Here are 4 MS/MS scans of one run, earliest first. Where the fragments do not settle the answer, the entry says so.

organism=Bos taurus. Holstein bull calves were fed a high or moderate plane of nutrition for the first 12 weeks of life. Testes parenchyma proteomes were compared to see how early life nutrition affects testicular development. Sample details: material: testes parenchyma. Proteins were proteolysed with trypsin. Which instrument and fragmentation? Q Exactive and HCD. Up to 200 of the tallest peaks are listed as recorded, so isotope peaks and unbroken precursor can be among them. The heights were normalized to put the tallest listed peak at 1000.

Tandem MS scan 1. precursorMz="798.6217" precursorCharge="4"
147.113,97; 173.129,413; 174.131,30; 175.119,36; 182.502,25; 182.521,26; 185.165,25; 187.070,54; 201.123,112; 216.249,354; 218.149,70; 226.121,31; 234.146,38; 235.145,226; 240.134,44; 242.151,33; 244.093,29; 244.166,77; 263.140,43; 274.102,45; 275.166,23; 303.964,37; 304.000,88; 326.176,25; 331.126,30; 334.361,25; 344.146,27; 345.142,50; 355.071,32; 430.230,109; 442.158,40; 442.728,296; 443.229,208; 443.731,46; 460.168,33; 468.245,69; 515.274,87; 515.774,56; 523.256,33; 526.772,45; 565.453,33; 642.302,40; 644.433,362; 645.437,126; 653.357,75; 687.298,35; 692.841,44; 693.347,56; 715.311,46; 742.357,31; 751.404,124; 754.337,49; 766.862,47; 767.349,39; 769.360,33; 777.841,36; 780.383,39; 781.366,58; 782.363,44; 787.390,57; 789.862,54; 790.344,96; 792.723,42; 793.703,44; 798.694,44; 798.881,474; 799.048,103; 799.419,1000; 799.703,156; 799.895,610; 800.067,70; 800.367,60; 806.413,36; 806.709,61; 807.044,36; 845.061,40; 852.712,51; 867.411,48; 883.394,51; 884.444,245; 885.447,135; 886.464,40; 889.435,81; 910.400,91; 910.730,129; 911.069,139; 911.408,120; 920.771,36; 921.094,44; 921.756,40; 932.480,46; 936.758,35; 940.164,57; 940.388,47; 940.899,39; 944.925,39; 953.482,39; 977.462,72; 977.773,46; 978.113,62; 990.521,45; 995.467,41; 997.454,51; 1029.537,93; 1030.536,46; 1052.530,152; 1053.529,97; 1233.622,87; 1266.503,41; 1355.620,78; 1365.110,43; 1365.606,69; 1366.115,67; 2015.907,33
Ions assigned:
* 147.113 = y1
* 187.070 = b2
* 201.123 = y2-NH3
* 218.149 = y2
* 244.093 = b3
* 274.102 = int GES
* 345.142 = int ATGD
* 442.158 = b5-H2O
* 442.728 = y9++
* 443.229 = y9++ isotope
* 443.731 = y9++ 2nd isotope
* 460.168 = b5
* 526.772 = y11++
* 787.390 = y8
* 867.411 = y9-NH3
* 884.444 = y9
* 885.447 = y9 isotope
* 1052.530 = y11
* 1053.529 = y11 isotope
* 1266.503 = b13-NH3
Candidate sequences:
1) GEGESPPVNGTEEAAGATGDAIEPAPPSQGAEAK | about even

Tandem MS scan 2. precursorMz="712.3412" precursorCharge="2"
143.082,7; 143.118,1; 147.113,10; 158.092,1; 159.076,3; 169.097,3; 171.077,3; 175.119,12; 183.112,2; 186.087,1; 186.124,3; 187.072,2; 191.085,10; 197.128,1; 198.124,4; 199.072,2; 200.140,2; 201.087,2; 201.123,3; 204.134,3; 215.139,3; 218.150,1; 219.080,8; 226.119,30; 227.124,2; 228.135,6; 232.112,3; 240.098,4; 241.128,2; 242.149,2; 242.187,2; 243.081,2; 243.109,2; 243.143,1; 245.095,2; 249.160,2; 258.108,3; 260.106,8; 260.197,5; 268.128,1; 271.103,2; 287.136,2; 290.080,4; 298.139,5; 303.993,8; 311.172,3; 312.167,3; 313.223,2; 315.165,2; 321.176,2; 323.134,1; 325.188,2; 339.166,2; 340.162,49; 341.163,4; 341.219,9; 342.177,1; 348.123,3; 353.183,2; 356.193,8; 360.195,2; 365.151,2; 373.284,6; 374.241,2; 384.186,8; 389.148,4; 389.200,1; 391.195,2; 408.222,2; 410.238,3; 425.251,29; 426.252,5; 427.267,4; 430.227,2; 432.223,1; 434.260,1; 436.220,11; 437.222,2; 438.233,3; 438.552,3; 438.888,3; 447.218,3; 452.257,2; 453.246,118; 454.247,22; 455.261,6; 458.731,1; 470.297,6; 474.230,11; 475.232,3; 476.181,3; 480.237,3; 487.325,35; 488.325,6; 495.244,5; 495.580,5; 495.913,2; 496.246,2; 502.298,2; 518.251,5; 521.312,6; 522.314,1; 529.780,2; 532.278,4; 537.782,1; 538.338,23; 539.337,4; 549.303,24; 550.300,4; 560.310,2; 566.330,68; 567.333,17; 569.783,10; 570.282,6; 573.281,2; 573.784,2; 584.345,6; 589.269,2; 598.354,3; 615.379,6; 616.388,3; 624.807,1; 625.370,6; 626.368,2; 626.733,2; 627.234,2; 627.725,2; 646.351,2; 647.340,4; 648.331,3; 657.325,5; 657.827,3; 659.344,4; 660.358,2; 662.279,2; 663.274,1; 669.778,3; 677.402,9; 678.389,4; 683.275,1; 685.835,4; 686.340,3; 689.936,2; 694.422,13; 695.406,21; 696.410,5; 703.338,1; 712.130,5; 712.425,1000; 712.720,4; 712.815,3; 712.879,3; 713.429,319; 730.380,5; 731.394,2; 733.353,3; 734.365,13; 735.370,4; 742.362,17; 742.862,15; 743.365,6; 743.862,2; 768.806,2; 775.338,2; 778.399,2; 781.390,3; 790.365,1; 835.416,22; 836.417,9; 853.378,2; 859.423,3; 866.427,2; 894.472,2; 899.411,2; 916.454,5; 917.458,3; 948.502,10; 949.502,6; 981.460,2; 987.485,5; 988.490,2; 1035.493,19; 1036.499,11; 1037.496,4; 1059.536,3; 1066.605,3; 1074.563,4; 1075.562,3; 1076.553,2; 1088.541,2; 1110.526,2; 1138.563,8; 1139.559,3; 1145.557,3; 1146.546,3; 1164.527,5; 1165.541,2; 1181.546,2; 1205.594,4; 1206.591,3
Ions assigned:
* 147.113 = y1
* 186.124 = y2-H2O
* 191.085 = a2
* 204.134 = y2
* 219.080 = b2
* 315.165 = y3-H2O
* 348.123 = b3
* 447.218 = y4
* 476.181 = b4
* 529.780 = y10-H2O++
* 560.310 = y5
* 589.269 = b5
* 647.340 = y6
* 703.338 = precursor-H2O++
* 734.365 = y7
* 735.370 = y7 isotope
* 835.416 = y8
* 836.417 = y8 isotope
* 948.502 = y9
* 949.502 = y9 isotope
* 1059.536 = y10-NH3
* 1076.553 = y10
* 1205.594 = y11
* 1206.591 = y11 isotope
Candidate sequences:
1) SMEQLTSSLNEGK | highly likely
Species: Bos taurus
Apparently also in the isolation window: TGQPM(ox)INLYTDR, 2+, precursor 712.85. Ions: b2 159.076, y1 175.119, b3 287.136, b4 384.186, y3 391.195, y7 894.472, y9 1138.563

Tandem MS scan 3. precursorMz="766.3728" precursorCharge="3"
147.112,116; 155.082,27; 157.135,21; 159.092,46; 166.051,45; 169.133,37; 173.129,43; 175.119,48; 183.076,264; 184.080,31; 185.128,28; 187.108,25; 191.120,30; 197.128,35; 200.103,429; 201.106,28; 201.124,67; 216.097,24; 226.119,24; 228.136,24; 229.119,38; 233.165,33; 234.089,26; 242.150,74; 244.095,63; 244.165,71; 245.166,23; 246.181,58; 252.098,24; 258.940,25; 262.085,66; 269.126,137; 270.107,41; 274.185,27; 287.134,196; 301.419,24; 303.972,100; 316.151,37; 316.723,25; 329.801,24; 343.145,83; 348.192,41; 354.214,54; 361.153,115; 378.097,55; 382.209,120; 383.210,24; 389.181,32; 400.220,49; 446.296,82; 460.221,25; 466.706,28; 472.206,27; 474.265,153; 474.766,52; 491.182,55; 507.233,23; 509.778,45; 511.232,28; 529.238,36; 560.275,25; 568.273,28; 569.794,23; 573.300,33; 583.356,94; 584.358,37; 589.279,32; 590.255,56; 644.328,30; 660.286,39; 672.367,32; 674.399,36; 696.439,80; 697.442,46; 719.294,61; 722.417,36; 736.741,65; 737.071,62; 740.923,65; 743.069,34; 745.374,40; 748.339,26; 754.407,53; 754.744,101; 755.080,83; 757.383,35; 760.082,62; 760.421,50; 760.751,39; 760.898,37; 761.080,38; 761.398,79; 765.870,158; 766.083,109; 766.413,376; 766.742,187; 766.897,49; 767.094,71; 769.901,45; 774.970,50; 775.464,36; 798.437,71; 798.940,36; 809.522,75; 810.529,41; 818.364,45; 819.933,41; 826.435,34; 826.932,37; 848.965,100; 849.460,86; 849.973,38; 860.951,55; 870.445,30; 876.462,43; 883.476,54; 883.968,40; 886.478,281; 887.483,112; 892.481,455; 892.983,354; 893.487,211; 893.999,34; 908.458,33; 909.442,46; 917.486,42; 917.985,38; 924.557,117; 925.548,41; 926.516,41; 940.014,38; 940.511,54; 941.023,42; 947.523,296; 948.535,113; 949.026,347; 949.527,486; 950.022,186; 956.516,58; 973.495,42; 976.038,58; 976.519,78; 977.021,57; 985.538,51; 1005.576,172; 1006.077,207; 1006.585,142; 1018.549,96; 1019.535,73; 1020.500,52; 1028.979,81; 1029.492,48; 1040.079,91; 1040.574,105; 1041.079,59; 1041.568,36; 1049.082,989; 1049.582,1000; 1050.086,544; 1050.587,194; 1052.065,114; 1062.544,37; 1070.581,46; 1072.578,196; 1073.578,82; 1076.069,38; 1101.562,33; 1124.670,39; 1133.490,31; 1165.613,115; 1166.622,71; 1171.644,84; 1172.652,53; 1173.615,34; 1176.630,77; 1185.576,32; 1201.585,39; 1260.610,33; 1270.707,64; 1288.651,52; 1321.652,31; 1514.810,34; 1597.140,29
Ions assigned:
* 147.112 = y1
* 378.097 = b3
* 474.265 = y8++
* 474.766 = y8++ isotope
* 491.182 = b4
* 509.778 = y9++
* 590.255 = b5
* 719.294 = b6
* 722.417 = y6
* 818.364 = b7
* 947.523 = y8
* 1018.549 = y9
* 1165.613 = y10
* 1166.622 = y10 isotope
Candidate sequences:
1) DM(ox)DLVEVNEAFAPQYLAVEK | highly likely
Species: Bos taurus

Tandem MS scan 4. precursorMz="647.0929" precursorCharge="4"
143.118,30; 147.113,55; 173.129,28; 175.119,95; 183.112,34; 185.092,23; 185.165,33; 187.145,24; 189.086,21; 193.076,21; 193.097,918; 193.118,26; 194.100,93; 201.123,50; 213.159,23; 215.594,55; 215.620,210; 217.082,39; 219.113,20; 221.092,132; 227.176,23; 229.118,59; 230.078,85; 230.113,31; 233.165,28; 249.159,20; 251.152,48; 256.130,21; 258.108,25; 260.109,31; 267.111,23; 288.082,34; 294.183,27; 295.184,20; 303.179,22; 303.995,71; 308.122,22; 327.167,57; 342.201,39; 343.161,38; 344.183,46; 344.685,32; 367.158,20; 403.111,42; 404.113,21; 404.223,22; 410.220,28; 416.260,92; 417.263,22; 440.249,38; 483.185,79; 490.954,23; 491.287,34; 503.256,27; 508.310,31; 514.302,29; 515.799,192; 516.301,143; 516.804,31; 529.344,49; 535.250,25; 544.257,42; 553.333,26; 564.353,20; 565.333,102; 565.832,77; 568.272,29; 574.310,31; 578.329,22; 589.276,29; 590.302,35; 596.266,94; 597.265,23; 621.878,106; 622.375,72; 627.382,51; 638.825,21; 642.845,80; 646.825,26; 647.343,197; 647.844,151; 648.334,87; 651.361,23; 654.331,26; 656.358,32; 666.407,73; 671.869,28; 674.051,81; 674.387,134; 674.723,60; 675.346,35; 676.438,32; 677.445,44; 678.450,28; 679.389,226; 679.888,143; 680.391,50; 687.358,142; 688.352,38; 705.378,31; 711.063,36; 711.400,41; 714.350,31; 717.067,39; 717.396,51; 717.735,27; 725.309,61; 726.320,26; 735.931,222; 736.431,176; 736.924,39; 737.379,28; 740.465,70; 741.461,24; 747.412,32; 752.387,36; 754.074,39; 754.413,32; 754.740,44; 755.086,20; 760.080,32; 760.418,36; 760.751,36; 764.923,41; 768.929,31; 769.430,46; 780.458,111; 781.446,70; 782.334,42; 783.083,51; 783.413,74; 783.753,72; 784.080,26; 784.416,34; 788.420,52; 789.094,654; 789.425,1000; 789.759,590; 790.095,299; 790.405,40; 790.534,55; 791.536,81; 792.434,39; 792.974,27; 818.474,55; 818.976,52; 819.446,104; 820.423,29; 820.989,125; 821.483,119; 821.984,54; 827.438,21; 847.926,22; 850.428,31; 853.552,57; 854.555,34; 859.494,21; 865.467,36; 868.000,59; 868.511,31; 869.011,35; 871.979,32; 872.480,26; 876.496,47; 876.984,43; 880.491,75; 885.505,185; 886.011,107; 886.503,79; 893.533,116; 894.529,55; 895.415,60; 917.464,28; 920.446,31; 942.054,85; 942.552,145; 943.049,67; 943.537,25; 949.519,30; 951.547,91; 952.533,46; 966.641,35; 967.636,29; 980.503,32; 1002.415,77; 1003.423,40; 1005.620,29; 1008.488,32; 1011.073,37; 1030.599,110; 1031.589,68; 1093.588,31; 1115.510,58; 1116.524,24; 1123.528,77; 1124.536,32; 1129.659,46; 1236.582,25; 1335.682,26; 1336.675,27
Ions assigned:
* 175.119 = y1
* 185.165 = int IV-CO
* 189.086 = int SE-CO
* 193.097 = a2
* 194.100 = a2 isotope
* 201.123 = int LD-CO
* 213.159 = int IV
* 217.082 = int SE
* 221.092 = b2
* 227.176 = int IL
* 229.118 = int LD
* 251.152 = int HL
* 267.111 = int EH
* 303.179 = y2
* 308.122 = b3
* 342.201 = int ILD
* 416.260 = y3
* 417.263 = y3 isotope
* 483.185 = int SEEH
* 490.954 = y12+++
* 491.287 = y12+++ isotope
* 515.799 = y8++
* 516.301 = y8++ isotope
* 516.804 = y8++ 2nd isotope
* 529.344 = y4
* 565.333 = y9++
* 565.832 = y9++ isotope
* 621.878 = y10++
* 622.375 = y10++ isotope
* 642.845 = precursor-NH3++++
* 666.407 = y5
* 674.051 = y17+++
* 674.387 = y17+++ isotope
* 674.723 = y17+++ 2nd isotope
* 679.389 = y11++
* 679.888 = y11++ isotope
* 680.391 = y11++ 2nd isotope
* 717.067 = y18+++
* 717.396 = y18+++ isotope
* 717.735 = y18+++ 2nd isotope
* 735.931 = y12++
* 736.431 = y12++ isotope
* 760.080 = y19+++
* 760.418 = y19+++ isotope
* 760.751 = y19+++ 2nd isotope
* 780.458 = y6
* 789.094 = y20+++
* 789.425 = y20+++ isotope
* 789.759 = y20+++ 2nd isotope
* 790.095 = y20+++ 3rd isotope
* 820.989 = y14++
* 876.496 = y7-NH3
* 876.984 = y15-NH3++
* 885.505 = y15++
* 886.011 = y15++ isotope
* 893.533 = y7
* 894.529 = y7 isotope
* 942.054 = y16++
* 942.552 = y16++ isotope
* 943.049 = y16++ 2nd isotope
* 1002.415 = b9
* 1003.423 = b9 isotope
* 1030.599 = y8
* 1115.510 = b10
* 1129.659 = y9
Candidate sequences:
1) GYSEEHLEGILDIVHLNHILQR | almost certain
Species: Bos taurus